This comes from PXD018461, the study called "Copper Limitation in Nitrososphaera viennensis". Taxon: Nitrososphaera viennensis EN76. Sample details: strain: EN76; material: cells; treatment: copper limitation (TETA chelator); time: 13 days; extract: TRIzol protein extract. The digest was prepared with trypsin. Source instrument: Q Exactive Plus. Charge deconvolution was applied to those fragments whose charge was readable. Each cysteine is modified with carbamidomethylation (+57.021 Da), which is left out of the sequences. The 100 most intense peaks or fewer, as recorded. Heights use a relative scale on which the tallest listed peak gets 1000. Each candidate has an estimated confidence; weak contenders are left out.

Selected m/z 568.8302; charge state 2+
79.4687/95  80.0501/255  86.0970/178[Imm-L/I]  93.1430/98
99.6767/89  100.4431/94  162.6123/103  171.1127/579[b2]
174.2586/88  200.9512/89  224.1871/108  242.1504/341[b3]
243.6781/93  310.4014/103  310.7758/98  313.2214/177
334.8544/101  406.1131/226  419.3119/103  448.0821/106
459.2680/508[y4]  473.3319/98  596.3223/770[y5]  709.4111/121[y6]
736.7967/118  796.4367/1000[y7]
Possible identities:
- LGAVSIHGVQR (confidence 99%)
Mods: none
Calculated mass: 1135.6462 Da
From protein: Mannosyl-3-phosphoglycerate synthase (mngA, A0A060HDM7)
Organism: Nitrososphaera viennensis
Precursor neutral mass: 1135.646 Da
Order not fixed by the main ion series: L1-G2, G8-R11